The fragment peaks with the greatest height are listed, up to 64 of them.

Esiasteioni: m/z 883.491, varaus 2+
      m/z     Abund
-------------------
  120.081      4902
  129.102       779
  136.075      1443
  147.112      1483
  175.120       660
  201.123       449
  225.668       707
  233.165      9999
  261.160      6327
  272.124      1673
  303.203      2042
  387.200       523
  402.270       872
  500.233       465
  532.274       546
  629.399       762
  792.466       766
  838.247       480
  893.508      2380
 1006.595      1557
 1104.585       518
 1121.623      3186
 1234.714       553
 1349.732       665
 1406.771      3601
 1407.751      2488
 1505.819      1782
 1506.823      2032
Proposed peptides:
- FIVGDLDLTYNLVGVK - almost certain, 99%
Explained intensity: 89%
Bonds covered: 12 of 15
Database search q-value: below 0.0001
Species: Solanum lycopersicum
Neutral mass: 1764.967 Da
Stretches of unproven order: F1-I2, N11-L12, G14-V15
Fragment assignments:
147.112	y1
303.203	y3
402.270	y4
629.399	y6
792.466	y7
893.508	y8
1006.595	y9
1121.623	y10
1234.714	y11
1349.732	y12
1406.771	y13
1505.819	y14
261.160	b2
532.274	b5
129.102	y1-H2O
1104.585	y10-NH3
233.165	a2
272.124	internal-VGD
120.081	Imm-F
136.075	Imm-Y
1506.823	y14 M+1

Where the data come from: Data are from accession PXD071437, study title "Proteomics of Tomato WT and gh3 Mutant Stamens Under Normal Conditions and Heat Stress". The sample was taken from Solanum lycopersicum. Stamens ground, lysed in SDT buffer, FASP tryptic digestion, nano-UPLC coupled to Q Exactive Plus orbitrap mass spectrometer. Sample details: strain: Micro-Tom; material: stamens from 10 mm floral buds. Digested with trypsin.